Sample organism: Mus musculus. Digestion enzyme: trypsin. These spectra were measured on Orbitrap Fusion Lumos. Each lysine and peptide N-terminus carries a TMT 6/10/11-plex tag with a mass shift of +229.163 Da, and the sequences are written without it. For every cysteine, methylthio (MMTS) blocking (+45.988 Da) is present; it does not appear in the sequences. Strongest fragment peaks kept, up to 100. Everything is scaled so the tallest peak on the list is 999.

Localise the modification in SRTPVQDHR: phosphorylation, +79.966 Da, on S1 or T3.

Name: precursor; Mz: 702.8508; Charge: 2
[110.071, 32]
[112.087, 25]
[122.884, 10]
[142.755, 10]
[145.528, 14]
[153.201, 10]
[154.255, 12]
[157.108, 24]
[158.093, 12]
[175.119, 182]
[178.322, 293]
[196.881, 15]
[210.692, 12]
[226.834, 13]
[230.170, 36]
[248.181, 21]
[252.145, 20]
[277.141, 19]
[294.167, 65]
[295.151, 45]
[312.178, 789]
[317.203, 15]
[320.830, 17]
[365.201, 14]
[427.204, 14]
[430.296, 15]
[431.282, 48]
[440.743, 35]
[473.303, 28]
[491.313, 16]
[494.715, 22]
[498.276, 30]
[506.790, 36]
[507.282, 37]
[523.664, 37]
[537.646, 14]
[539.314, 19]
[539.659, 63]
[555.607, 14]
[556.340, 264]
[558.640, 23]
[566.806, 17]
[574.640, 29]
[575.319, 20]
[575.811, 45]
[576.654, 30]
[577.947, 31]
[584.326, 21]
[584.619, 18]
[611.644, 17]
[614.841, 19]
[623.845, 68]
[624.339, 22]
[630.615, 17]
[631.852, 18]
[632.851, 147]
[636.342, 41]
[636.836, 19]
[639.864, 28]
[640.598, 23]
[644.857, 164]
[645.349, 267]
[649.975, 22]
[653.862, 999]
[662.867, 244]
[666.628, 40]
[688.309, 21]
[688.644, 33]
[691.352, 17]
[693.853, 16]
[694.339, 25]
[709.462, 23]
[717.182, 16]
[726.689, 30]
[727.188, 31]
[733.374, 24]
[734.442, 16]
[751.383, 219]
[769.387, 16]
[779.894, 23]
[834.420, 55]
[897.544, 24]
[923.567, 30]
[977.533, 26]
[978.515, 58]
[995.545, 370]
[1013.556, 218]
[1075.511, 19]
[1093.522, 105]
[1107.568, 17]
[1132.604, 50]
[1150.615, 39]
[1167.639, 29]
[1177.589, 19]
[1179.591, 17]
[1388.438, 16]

Localized to T3: SRT[Phospho]PVQDHR. Ion(s) b1 at 317.203 and b2 at 473.303: match for T3, no match for S1.

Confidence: 99%
Marked peaks: 175.119 [y1], 312.178 [y2], 427.204 [y3], 317.203 [b1], 473.303 [b2], 1093.522 [b7], 157.108 [y1-H2O], 158.093 [y1-NH3], 294.167 [y2-H2O], 295.151 [y2-NH3], 733.374 [y6-H2O], 834.420 [y7-H3PO4], 556.340 [b3-H3PO4], 995.545 [b7-H3PO4], 1075.511 [b7-H2O], 498.276 [b7-H3PO4++], 1132.604 [b8-H3PO4], 566.806 [b8-H3PO4++], 653.862 [precursor-H3PO4++], 694.339 [precursor-NH3++], 110.071 [H immonium], 112.087 [R-NH3 immonium], 230.170 [whole tag]